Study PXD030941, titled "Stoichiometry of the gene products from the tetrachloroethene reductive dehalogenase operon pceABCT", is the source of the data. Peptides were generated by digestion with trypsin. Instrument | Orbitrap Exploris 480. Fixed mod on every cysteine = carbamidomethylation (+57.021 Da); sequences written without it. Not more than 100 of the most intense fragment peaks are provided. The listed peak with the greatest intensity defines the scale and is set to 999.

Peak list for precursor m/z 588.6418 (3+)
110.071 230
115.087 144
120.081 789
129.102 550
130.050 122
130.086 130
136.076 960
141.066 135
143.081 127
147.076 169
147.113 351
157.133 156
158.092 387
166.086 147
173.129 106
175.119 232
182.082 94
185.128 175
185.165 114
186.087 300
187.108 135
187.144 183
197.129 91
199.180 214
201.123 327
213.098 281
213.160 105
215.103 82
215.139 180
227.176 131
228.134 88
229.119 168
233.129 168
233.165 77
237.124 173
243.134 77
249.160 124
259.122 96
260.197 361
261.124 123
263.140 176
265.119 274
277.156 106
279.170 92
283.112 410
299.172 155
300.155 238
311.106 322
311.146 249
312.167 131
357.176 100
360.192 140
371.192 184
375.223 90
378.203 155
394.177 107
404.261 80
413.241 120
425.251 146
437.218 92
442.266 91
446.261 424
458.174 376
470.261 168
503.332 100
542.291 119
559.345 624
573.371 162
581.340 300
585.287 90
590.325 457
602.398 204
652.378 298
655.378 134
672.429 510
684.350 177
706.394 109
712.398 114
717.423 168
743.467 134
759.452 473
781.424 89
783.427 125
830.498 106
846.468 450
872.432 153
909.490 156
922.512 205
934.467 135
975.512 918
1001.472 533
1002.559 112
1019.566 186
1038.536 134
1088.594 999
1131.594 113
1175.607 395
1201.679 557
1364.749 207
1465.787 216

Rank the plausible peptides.
AALDVYEGDSALIADIK
Match confidence: 99%

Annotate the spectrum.
136.076 is imm. Y; 559.345 is y5; 129.102 is y1-H2O; 672.429 is y6; 446.261 is y4; 260.197 is y2; 147.113 is y1; 371.192 is b4; 470.261 is b5; 115.087 is a2; 743.467 is y7; 130.086 is y1-NH3; 143.081 is b2; 1131.594 is y11; 830.498 is y8; 442.266 is a5; 375.223 is y3

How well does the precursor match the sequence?
Against the calculated m/z of 588.6402, the error is +2.6 ppm.